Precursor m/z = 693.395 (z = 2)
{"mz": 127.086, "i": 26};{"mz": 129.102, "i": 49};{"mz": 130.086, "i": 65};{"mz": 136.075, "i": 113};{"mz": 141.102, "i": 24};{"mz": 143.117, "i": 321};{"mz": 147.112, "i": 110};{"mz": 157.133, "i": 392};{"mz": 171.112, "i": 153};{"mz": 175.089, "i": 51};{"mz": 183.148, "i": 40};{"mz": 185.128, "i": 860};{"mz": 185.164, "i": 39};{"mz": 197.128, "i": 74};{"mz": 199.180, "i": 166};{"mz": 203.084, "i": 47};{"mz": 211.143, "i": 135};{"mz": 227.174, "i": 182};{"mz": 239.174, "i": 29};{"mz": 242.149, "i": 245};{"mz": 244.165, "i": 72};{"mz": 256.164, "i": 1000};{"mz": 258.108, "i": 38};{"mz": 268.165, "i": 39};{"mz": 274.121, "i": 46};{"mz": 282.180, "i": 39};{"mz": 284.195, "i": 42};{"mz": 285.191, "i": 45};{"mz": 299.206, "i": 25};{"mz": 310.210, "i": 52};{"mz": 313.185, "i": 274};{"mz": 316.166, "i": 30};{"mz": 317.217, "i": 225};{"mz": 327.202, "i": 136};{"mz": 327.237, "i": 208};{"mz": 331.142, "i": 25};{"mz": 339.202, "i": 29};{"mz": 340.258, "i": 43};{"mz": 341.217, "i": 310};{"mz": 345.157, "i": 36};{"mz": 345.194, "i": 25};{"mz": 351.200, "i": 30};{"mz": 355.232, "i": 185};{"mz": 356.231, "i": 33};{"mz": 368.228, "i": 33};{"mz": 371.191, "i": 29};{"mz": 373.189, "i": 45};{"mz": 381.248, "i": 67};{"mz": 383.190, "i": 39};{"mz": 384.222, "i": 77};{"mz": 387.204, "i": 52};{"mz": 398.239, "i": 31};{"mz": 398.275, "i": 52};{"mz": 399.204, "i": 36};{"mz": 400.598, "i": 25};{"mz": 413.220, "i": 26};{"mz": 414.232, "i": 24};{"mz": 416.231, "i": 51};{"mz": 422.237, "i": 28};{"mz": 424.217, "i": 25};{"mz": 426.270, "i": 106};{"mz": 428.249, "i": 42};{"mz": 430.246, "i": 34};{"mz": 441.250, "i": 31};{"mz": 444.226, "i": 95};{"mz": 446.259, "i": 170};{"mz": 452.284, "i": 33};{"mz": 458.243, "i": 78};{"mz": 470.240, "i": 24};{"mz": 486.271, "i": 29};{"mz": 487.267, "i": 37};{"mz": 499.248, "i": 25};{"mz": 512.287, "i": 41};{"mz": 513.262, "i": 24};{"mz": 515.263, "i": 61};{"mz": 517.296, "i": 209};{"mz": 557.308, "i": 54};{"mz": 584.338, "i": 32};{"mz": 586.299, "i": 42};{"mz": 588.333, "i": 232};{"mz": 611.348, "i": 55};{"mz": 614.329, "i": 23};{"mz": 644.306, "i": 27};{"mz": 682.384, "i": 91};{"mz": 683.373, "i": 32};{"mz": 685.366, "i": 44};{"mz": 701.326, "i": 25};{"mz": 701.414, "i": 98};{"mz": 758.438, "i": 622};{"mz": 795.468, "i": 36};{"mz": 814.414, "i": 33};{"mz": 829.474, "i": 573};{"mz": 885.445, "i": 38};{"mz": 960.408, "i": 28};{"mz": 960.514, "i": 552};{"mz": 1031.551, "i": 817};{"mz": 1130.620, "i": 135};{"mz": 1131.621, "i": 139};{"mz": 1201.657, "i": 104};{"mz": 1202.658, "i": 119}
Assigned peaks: 147.112 (y1); 317.217 (y3); 446.259 (y4); 517.296 (y5); 588.333 (y6); 701.414 (y7); 758.438 (y8); 829.474 (y9); 960.514 (y10); 1031.551 (y11); 1130.620 (y12); 1201.657 (y13); 185.128 (b2); 256.164 (b3); 355.232 (b4); 426.270 (b5); 557.308 (b6); 685.366 (b8); 129.102 (y1-H2O); 130.086 (y1-NH3); 299.206 (y3-H2O); 428.249 (y4-H2O); 157.133 (a2); 327.237 (a4); 398.275 (a5); 143.117 (int. AV-CO); 171.112 (int. AV); 175.089 (int. AM-CO); 203.084 (int. AM); 242.149 (int. AAV); 258.108 (int. AEG); 274.121 (int. AMA); 313.185 (int. AAVA); 331.142 (int. AMAG); 371.191 (int. AEGL); 373.189 (int. AVAM); 1131.621 (y12 M+1); 1202.658 (y13 M+1)
Leading candidate: LAAVAMAGLAAEGLK
Confidence: 0.99
PTMs: none | Chemical formula: C61H108N16O18S | Theoretical neutral mass: 1384.7748 Da | Share of listed intensity explained: 72% | Backbone bonds with an ion: 12 of 14 | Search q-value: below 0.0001 | Order not shown by the fragments: L1-A2, G13-L14
Probably co-isolated: LIIVGSITGNTNTLAGNVPPK, charge 3, m/z 693.73; its peaks: 227.174 (b2); 244.165 (y2); 340.258 (b3); 341.217 (y3); 611.348 (y6); 682.384 (y7); 795.468 (y8)

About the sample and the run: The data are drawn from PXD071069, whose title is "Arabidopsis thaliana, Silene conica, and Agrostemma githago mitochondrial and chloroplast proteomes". Experimental condition: organism: Arabidopsis thaliana; strain: Col-0; material: purified chloroplasts from rosette leaves; time: about 9 weeks after sowing; medium: potting mix, short day (10 h light); extract: PreOmics iST lysis, S-trap tryptic digest. Protease used: trypsin. The mass spectrometer used was Q Exactive HF, with HCD as the fragmentation method.